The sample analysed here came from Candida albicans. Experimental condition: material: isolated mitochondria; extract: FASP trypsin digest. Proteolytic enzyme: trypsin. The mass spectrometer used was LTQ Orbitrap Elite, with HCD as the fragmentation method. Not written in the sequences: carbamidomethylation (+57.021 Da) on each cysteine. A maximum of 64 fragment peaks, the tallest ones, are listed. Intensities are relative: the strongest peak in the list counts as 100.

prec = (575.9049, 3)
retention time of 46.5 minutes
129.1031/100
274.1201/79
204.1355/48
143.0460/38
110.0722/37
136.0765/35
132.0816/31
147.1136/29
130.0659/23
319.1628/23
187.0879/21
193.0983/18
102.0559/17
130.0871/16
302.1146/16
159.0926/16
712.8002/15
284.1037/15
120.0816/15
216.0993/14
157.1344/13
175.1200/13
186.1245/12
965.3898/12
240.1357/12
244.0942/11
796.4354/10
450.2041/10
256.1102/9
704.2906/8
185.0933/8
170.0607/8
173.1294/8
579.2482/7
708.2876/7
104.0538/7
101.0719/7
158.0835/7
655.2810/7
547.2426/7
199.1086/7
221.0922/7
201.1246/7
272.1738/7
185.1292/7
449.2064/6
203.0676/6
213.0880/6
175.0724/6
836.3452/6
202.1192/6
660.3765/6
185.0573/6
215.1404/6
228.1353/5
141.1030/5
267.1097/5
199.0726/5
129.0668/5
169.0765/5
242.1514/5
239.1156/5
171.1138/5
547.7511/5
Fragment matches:
Q immonium	101.0719
E immonium	102.0559
M immonium	104.0538
y1-H2O	129.1031
y1-NH3	130.0871
y1	147.1136
W immonium	159.0926
y2-H2O	186.1245
y2	204.1355
a2	274.1201
b2-H2O	284.1037
b2	302.1146
y3	319.1628
y4	450.2041
y9 2+	547.2426
y5	579.2482
y11 2+	655.2810
y12-NH3 2+	704.2906
y6	708.2876
y12 2+	712.8002
y7	836.3452
y8	965.3898
Match: DWDSEKEQEEMDGK
Match confidence: 99%
Other contenders: n/a
Molecular formula: C70H104N18O31S
Theoretical neutral mass: 1724.6836 Da
Explained intensity: 50%
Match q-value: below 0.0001
Protein's organism: Candida albicans